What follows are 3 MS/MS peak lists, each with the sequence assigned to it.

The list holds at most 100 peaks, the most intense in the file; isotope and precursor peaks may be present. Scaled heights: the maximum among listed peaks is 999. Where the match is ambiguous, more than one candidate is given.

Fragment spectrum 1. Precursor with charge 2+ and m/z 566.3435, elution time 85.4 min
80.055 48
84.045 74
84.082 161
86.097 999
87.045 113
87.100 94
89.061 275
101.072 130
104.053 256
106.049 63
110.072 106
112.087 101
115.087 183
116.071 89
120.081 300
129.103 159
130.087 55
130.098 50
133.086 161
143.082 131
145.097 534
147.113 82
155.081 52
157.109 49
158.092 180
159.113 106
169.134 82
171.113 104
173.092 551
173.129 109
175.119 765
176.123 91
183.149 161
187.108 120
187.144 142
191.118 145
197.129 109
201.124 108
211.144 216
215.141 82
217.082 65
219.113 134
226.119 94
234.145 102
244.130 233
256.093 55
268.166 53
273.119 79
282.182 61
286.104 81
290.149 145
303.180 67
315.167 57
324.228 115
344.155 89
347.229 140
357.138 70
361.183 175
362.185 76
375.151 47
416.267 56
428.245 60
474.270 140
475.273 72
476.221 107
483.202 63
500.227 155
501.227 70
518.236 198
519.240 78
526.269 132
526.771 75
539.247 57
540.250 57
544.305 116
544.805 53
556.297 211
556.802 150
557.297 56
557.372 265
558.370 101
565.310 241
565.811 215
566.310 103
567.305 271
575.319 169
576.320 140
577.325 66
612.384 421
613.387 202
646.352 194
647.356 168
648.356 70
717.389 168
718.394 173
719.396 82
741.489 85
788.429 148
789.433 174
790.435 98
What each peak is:
| m/z | ion |
|---|---|
| 147.113 | y1 |
| 234.145 | y2 |
| 347.229 | y3 |
| 557.372 | y5 |
| 741.489 | y7 |
| 173.092 | b2 |
| 244.130 | b3 |
| 575.319 | b6 |
| 129.103 | y1-18 |
| 130.087 | y1-17 |
| 155.081 | b2-18 |
| 226.119 | b3-18 |
| 145.097 | a2 |
| 282.182 | int AIP |
| 290.149 | int AAF |
| 324.228 | int IPI |
| 84.082 | imm K-17 |
| 86.097 | imm L/I |
| 120.081 | imm F |
| 87.100 | imm L/I isotope |
Possible identities: {"TAAFAIPILSK": "firm"}
Theoretical neutral mass: 1130.6699 Da
Order not fixed by the main ion series: T1-A2, A5-I6, P7-I8

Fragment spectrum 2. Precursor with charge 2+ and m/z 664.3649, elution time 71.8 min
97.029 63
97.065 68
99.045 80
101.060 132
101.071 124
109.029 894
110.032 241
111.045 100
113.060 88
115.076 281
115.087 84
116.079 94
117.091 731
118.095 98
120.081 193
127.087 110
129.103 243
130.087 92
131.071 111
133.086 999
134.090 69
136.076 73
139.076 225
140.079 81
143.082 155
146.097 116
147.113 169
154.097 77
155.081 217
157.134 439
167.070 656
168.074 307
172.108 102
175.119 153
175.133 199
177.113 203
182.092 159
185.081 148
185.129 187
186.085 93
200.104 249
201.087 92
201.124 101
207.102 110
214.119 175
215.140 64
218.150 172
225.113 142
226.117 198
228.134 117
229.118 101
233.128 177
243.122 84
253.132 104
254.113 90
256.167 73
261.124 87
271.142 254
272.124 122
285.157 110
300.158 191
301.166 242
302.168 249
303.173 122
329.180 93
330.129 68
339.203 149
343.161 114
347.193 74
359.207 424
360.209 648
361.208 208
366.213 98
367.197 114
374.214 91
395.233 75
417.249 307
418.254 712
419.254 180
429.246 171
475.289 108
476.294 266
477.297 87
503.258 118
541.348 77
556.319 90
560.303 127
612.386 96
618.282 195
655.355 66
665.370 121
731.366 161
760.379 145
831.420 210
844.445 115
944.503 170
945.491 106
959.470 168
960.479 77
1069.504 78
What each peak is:
| m/z | ion |
|---|---|
| 147.113 | y1 |
| 218.150 | y2 |
| 347.193 | y3 |
| 560.303 | y6 |
| 760.379 | y8 |
| 831.420 | y9 |
| 944.503 | y10 |
| 200.104 | b2 |
| 271.142 | b3 |
| 129.103 | y1-18 |
| 130.087 | y1-17 |
| 201.124 | y2-17 |
| 329.180 | y3-18 |
| 182.092 | b2-18 |
| 253.132 | b3-18 |
| 254.113 | b3-17 |
| 366.213 | b4-18 |
| 367.197 | b4-17 |
| 101.071 | a1 |
| 172.108 | a2 |
| 655.355 | parent-18^2 |
Possible identities: {"QAAILAAEAAAEAK": "firm"}
Theoretical neutral mass: 1326.7143 Da
Order not fixed by the main ion series: Q1-A2, A7-E8

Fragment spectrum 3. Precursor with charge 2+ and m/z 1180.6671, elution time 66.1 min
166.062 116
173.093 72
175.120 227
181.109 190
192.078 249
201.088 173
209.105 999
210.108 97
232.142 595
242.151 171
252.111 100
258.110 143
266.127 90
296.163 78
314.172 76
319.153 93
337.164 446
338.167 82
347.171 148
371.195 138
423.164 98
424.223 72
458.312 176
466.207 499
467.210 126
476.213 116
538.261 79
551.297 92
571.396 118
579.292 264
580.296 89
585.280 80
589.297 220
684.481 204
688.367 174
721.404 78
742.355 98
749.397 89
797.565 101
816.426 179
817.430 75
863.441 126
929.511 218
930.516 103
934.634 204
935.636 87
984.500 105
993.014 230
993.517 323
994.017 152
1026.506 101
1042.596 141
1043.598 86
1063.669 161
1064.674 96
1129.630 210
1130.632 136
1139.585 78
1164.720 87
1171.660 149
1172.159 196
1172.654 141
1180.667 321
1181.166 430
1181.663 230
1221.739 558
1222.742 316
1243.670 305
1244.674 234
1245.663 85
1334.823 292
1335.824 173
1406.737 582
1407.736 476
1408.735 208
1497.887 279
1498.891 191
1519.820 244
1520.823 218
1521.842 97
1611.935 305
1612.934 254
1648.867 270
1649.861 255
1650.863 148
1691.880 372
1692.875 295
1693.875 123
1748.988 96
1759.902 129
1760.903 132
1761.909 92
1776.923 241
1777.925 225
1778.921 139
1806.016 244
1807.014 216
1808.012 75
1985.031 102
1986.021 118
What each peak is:
| m/z | ion |
|---|---|
| 175.120 | y1 |
| 458.312 | y4 |
| 571.396 | y5 |
| 684.481 | y6 |
| 797.565 | y7 |
| 934.634 | y8 |
| 1063.669 | y9 |
| 1164.720 | y10 |
| 1221.739 | y11 |
| 1334.823 | y12 |
| 1497.887 | y13 |
| 1611.935 | y14 |
| 1748.988 | y15 |
| 1806.016 | y16 |
| 201.088 | b2 |
| 314.172 | b3 |
| 749.397 | b7 |
| 863.441 | b8 |
| 1026.506 | b9 |
| 1139.585 | b10 |
| 296.163 | b3-18 |
| 424.223 | b4-18 |
| 173.093 | a2 |
| 721.404 | a7 |
| 1171.660 | parent-18^2 |
| 1180.667 | parent^2 |
| 935.636 | y8 isotope |
| 1064.674 | y9 isotope |
| 1172.159 | parent-18^2 isotope |
| 1172.654 | parent-18^2 2nd isotope |
| 1181.166 | parent^2 isotope |
| 1181.663 | parent^2 2nd isotope |
| 1222.742 | y11 isotope |
| 1335.824 | y12 isotope |
| 1498.891 | y13 isotope |
| 1612.934 | y14 isotope |
| 1807.014 | y16 isotope |
| 1808.012 | y16 2nd isotope |
Possible identities: {"EALQLGHNYIGTEHILLGLIR": "firm"}
Theoretical neutral mass: 2359.3012 Da
Order not fixed by the main ion series: E1-A2, Q4-L5, G18-I20

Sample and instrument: The sample is from Mycolicibacterium smegmatis MC2 155. Digestion of the proteins employed trypsin. The data come from Q Exactive.